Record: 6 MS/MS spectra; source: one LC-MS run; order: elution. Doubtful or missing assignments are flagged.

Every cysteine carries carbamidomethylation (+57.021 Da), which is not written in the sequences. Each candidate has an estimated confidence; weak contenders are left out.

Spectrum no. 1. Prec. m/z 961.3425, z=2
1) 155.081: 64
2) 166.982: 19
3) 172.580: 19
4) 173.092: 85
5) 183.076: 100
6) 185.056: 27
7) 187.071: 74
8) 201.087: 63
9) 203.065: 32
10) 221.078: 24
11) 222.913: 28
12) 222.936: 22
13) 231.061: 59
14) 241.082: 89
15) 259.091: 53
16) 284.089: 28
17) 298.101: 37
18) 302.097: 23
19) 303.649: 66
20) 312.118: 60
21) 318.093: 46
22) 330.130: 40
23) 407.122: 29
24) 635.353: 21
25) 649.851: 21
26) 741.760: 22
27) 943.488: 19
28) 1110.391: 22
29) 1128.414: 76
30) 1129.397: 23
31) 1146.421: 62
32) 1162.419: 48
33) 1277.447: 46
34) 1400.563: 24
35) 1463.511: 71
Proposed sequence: EAEEGEDDRDSANGEDD(-h2o)S
Conf.: 0.10
Competing matches: EAEEGEDDRDSANGED(-h2o)DS, probability 0.10; EAEEGEDD(-h2o)RDSANGEDDS, probability 0.10; EAEEGEDDRD(-h2o)SANGEDDS, probability 0.10
Positional isomers that this scan does not fully resolve.
Precursor neutral mass: 1920.670 Da
Fragment matches for the first candidate:
1) 155.081: 64 ?
2) 166.982: 19 ?
3) 172.580: 19 ?
4) 173.092: 85 a2
5) 183.076: 100 b2-18
6) 185.056: 27 y2-18
7) 187.071: 74 int(EG)
8) 201.087: 63 b2
9) 203.065: 32 y2
10) 221.078: 24 ?
11) 222.913: 28 ?
12) 222.936: 22 ?
13) 231.061: 59 int(DD)
14) 241.082: 89 int(EE-18)
15) 259.091: 53 int(EE)
16) 284.089: 28 int(GED-18)
17) 298.101: 37 ?
18) 302.097: 23 int(GED)
19) 303.649: 66 ?
20) 312.118: 60 b3-18
21) 318.093: 46 y3
22) 330.130: 40 b3
23) 407.122: 29 ?
24) 635.353: 21 ?
25) 649.851: 21 ?
26) 741.760: 22 ?
27) 943.488: 19 ?
28) 1110.391: 22 ?
29) 1128.414: 76 b10-18
30) 1129.397: 23 b10-17
31) 1146.421: 62 b10
32) 1162.419: 48 y11
33) 1277.447: 46 y12
34) 1400.563: 24 ?
35) 1463.511: 71 y14

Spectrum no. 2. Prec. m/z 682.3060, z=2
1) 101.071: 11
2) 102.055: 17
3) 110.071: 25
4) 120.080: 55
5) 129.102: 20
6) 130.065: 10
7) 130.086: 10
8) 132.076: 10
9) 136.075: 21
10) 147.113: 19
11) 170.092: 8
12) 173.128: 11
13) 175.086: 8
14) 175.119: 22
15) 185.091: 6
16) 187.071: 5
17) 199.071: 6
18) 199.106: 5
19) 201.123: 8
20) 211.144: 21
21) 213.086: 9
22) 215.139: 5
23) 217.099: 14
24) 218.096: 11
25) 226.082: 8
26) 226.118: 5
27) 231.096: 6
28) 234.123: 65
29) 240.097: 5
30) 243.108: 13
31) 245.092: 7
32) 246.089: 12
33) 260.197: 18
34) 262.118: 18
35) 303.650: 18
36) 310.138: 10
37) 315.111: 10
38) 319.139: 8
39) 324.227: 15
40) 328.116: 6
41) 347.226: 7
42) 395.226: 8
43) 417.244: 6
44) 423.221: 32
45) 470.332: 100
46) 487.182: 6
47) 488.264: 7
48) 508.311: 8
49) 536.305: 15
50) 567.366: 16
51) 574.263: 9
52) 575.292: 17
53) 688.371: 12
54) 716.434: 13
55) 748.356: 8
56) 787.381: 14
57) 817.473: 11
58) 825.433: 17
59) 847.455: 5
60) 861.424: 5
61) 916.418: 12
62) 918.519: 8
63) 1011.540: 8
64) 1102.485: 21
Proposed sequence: NFGEEVD(-h2o)DESLK
Conf.: 0.45
Competing matches: NFGEEVDD(-h2o)ESLK, probability 0.40
Positional isomers that this scan does not fully resolve.
Precursor neutral mass: 1362.597 Da
Fragment matches for the first candidate:
1) 101.071: 11 ?
2) 102.055: 17 immonium E
3) 110.071: 25 ?
4) 120.080: 55 immonium F
5) 129.102: 20 y1-18
6) 130.065: 10 ?
7) 130.086: 10 y1-17
8) 132.076: 10 ?
9) 136.075: 21 ?
10) 147.113: 19 y1
11) 170.092: 8 ?
12) 173.128: 11 ?
13) 175.086: 8 ?
14) 175.119: 22 ?
15) 185.091: 6 ?
16) 187.071: 5 ?
17) 199.071: 6 ?
18) 199.106: 5 ?
19) 201.123: 8 ?
20) 211.144: 21 ?
21) 213.086: 9 ?
22) 215.139: 5 ?
23) 217.099: 14 ?
24) 218.096: 11 ?
25) 226.082: 8 ?
26) 226.118: 5 ?
27) 231.096: 6 ?
28) 234.123: 65 a2
29) 240.097: 5 ?
30) 243.108: 13 ?
31) 245.092: 7 b2-17
32) 246.089: 12 ?
33) 260.197: 18 y2
34) 262.118: 18 b2
35) 303.650: 18 ?
36) 310.138: 10 ?
37) 315.111: 10 ?
38) 319.139: 8 b3
39) 324.227: 15 ?
40) 328.116: 6 ?
41) 347.226: 7 y3
42) 395.226: 8 ?
43) 417.244: 6 ?
44) 423.221: 32 ?
45) 470.332: 100 ?
46) 487.182: 6 ?
47) 488.264: 7 ?
48) 508.311: 8 ?
49) 536.305: 15 ?
50) 567.366: 16 ?
51) 574.263: 9 y5-17
52) 575.292: 17 ?
53) 688.371: 12 ?
54) 716.434: 13 ?
55) 748.356: 8 ?
56) 787.381: 14 y7
57) 817.473: 11 ?
58) 825.433: 17 ?
59) 847.455: 5 ?
60) 861.424: 5 ?
61) 916.418: 12 y8
62) 918.519: 8 ?
63) 1011.540: 8 ?
64) 1102.485: 21 y10

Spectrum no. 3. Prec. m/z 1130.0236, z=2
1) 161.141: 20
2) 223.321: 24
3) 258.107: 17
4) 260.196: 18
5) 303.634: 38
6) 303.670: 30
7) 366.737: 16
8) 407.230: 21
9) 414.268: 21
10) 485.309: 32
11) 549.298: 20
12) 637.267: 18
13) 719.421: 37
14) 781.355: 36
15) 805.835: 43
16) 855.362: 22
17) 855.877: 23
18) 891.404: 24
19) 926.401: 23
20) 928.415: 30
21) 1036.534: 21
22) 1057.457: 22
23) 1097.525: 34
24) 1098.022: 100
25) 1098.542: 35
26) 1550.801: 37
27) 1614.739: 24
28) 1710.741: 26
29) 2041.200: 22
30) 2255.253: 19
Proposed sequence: ATGEADVHFETHEDAVAAM(ox)LK as its M+1 isotope
Conf.: 0.90
Competing matches: none in contention
Matched intensity: 61%
Backbone bonds with an ion: 9 of 20
Precursor neutral mass: 2258.033 Da (M+1 peak)
Order not shown by the fragments: A1-V7, T11-D14, L20-K21
Fragment matches:
1) 161.141: 20 ?
2) 223.321: 24 ?
3) 258.107: 17 int(GEA)
4) 260.196: 18 y2
5) 303.634: 38 ?
6) 303.670: 30 ?
7) 366.737: 16 ?
8) 407.230: 21 y3
9) 414.268: 21 y4-64
10) 485.309: 32 y5-64
11) 549.298: 20 y5
12) 637.267: 18 ?
13) 719.421: 37 y7
14) 781.355: 36 b8
15) 805.835: 43 b15(2+)
16) 855.362: 22 b16(2+)
17) 855.877: 23 ?
18) 891.404: 24 ?
19) 926.401: 23 b18(2+)
20) 928.415: 30 b9
21) 1036.534: 21 y10-64
22) 1057.457: 22 b10
23) 1097.525: 34 p-64(2+)
24) 1098.022: 100 p-64(2+) M+1
25) 1098.542: 35 ?
26) 1550.801: 37 ?
27) 1614.739: 24 y14
28) 1710.741: 26 ?
29) 2041.200: 22 ?
30) 2255.253: 19 ?

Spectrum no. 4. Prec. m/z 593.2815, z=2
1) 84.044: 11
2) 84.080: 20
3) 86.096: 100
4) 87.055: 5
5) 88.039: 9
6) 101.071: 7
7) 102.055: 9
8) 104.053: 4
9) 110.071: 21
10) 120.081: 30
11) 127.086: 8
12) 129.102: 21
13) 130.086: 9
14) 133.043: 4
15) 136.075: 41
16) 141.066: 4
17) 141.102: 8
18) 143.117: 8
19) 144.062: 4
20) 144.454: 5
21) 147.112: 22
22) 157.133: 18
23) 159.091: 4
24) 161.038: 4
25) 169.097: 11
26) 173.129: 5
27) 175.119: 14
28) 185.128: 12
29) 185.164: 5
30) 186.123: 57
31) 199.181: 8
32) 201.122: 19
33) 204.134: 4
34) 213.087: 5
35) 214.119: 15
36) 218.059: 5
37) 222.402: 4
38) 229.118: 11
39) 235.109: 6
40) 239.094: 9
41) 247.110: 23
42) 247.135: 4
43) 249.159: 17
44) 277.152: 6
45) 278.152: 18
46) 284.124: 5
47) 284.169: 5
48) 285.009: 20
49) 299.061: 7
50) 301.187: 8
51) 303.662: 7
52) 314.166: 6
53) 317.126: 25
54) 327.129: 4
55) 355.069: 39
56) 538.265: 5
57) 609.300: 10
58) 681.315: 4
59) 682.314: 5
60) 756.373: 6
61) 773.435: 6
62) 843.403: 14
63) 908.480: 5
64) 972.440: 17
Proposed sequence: NVESFASM(diox)LR
Conf.: 0.75
Competing matches: none in contention
Precursor neutral mass: 1184.548 Da
Fragment matches:
1) 84.044: 11 immonium E-18
2) 84.080: 20 ?
3) 86.096: 100 immonium L/I
4) 87.055: 5 a1
5) 88.039: 9 ?
6) 101.071: 7 ?
7) 102.055: 9 immonium E
8) 104.053: 4 immonium M
9) 110.071: 21 ?
10) 120.081: 30 immonium F
11) 127.086: 8 ?
12) 129.102: 21 ?
13) 130.086: 9 ?
14) 133.043: 4 ?
15) 136.075: 41 ?
16) 141.066: 4 ?
17) 141.102: 8 ?
18) 143.117: 8 ?
19) 144.062: 4 ?
20) 144.454: 5 ?
21) 147.112: 22 ?
22) 157.133: 18 ?
23) 159.091: 4 ?
24) 161.038: 4 ?
25) 169.097: 11 ?
26) 173.129: 5 ?
27) 175.119: 14 y1
28) 185.128: 12 ?
29) 185.164: 5 ?
30) 186.123: 57 a2
31) 199.181: 8 ?
32) 201.122: 19 ?
33) 204.134: 4 ?
34) 213.087: 5 ?
35) 214.119: 15 b2
36) 218.059: 5 ?
37) 222.402: 4 ?
38) 229.118: 11 ?
39) 235.109: 6 ?
40) 239.094: 9 ?
41) 247.110: 23 ?
42) 247.135: 4 ?
43) 249.159: 17 ?
44) 277.152: 6 ?
45) 278.152: 18 ?
46) 284.124: 5 ?
47) 284.169: 5 ?
48) 285.009: 20 ?
49) 299.061: 7 ?
50) 301.187: 8 ?
51) 303.662: 7 ?
52) 314.166: 6 ?
53) 317.126: 25 ?
54) 327.129: 4 ?
55) 355.069: 39 ?
56) 538.265: 5 y4
57) 609.300: 10 y5
58) 681.315: 4 ?
59) 682.314: 5 ?
60) 756.373: 6 y6
61) 773.435: 6 ?
62) 843.403: 14 y7
63) 908.480: 5 ?
64) 972.440: 17 y8

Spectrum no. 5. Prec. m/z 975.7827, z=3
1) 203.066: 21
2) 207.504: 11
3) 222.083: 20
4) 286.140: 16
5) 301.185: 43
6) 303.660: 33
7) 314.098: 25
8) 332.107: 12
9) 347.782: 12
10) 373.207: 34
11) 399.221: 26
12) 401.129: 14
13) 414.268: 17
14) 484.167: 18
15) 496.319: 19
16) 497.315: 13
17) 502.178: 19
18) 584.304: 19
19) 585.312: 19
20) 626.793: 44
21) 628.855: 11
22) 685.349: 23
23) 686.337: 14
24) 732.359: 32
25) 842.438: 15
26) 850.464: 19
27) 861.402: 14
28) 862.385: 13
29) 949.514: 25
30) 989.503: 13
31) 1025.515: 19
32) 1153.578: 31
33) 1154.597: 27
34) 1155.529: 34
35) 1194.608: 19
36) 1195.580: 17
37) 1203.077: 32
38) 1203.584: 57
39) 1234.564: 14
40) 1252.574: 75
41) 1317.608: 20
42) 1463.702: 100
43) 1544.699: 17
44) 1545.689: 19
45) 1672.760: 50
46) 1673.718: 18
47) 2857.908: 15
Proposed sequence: DSESTPVDDRISLEQPPNGSDTPNPEK as its M+1 isotope
Conf.: 0.90
Competing matches: none in contention
Matched intensity: 45%
Backbone bonds with an ion: 9 of 26
Precursor neutral mass: 2924.326 Da (M+1 peak)
Order not shown by the fragments: D1-S2, S4-T5, P6-E14, P17-D21, P23-N24, P25-K27
Fragment matches:
1) 203.066: 21 b2
2) 207.504: 11 ?
3) 222.083: 20 ?
4) 286.140: 16 int(STP)
5) 301.185: 43 ?
6) 303.660: 33 ?
7) 314.098: 25 b3-18
8) 332.107: 12 b3
9) 347.782: 12 ?
10) 373.207: 34 y3
11) 399.221: 26 ?
12) 401.129: 14 b4-18
13) 414.268: 17 ?
14) 484.167: 18 ?
15) 496.319: 19 ?
16) 497.315: 13 ?
17) 502.178: 19 b5-18
18) 584.304: 19 y5
19) 585.312: 19 y5 M+1
20) 626.793: 44 y12(2+)
21) 628.855: 11 ?
22) 685.349: 23 y6
23) 686.337: 14 ?
24) 732.359: 32 ?
25) 842.438: 15 ?
26) 850.464: 19 ?
27) 861.402: 14 ?
28) 862.385: 13 ?
29) 949.514: 25 ?
30) 989.503: 13 ?
31) 1025.515: 19 ?
32) 1153.578: 31 ?
33) 1154.597: 27 ?
34) 1155.529: 34 y11
35) 1194.608: 19 ?
36) 1195.580: 17 ?
37) 1203.077: 32 y22(2+)
38) 1203.584: 57 y22(2+) M+1
39) 1234.564: 14 y12-18
40) 1252.574: 75 y12
41) 1317.608: 20 ?
42) 1463.702: 100 ?
43) 1544.699: 17 b14
44) 1545.689: 19 ?
45) 1672.760: 50 b15
46) 1673.718: 18 ?
47) 2857.908: 15 ?

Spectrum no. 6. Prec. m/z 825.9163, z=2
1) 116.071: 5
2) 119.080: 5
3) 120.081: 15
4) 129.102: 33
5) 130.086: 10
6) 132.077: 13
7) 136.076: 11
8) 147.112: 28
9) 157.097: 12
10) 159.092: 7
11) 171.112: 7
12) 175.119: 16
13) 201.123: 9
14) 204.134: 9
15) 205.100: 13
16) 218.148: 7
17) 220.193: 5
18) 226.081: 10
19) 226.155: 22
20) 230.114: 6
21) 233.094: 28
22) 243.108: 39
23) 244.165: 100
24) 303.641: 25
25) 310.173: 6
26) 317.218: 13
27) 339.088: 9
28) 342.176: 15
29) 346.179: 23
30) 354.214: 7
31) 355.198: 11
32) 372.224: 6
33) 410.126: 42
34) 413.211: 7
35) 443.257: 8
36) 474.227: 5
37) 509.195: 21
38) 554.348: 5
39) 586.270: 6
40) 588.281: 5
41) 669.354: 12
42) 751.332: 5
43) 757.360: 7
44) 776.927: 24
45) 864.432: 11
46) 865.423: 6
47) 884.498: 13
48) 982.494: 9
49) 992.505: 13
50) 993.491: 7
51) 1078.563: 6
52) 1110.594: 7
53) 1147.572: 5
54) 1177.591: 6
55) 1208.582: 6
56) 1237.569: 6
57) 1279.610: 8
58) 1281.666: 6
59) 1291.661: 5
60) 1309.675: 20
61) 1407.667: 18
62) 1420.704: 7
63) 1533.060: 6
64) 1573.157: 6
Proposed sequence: TMLLLSRS(ph)PEAQPK
Conf.: 0.65
Competing matches: TMLLLS(ph)RSPEAQPK, probability 0.30
Positional isomers that this scan does not fully resolve.
Precursor neutral mass: 1649.818 Da
Fragment matches for the first candidate:
1) 116.071: 5 ?
2) 119.080: 5 ?
3) 120.081: 15 ?
4) 129.102: 33 y1-18
5) 130.086: 10 y1-17
6) 132.077: 13 ?
7) 136.076: 11 ?
8) 147.112: 28 y1
9) 157.097: 12 ?
10) 159.092: 7 ?
11) 171.112: 7 ?
12) 175.119: 16 ?
13) 201.123: 9 int(LS)
14) 204.134: 9 ?
15) 205.100: 13 a2
16) 218.148: 7 ?
17) 220.193: 5 ?
18) 226.081: 10 ?
19) 226.155: 22 y2-18
20) 230.114: 6 ?
21) 233.094: 28 b2
22) 243.108: 39 ?
23) 244.165: 100 y2
24) 303.641: 25 ?
25) 310.173: 6 ?
26) 317.218: 13 ?
27) 339.088: 9 ?
28) 342.176: 15 ?
29) 346.179: 23 b3
30) 354.214: 7 y3-18
31) 355.198: 11 y3-17
32) 372.224: 6 y3
33) 410.126: 42 ?
34) 413.211: 7 ?
35) 443.257: 8 y4
36) 474.227: 5 ?
37) 509.195: 21 ?
38) 554.348: 5 ?
39) 586.270: 6 ?
40) 588.281: 5 y10-17(2+)
41) 669.354: 12 y6
42) 751.332: 5 ?
43) 757.360: 7 ?
44) 776.927: 24 p-98(2+)
45) 864.432: 11 ?
46) 865.423: 6 ?
47) 884.498: 13 b8-98
48) 982.494: 9 ?
49) 992.505: 13 ?
50) 993.491: 7 ?
51) 1078.563: 6 ?
52) 1110.594: 7 b10-98
53) 1147.572: 5 ?
54) 1177.591: 6 ?
55) 1208.582: 6 b10
56) 1237.569: 6 ?
57) 1279.610: 8 b11
58) 1281.666: 6 ?
59) 1291.661: 5 ?
60) 1309.675: 20 ?
61) 1407.667: 18 b12
62) 1420.704: 7 ?
63) 1533.060: 6 ?
64) 1573.157: 6 ?

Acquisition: Species listed for the study: Caenorhabditis elegans and Homo sapiens. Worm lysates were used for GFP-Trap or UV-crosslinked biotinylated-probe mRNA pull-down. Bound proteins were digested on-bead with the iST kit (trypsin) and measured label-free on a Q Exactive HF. Proteins were cut into peptides with trypsin. Acquired on Q Exactive HF with HCD.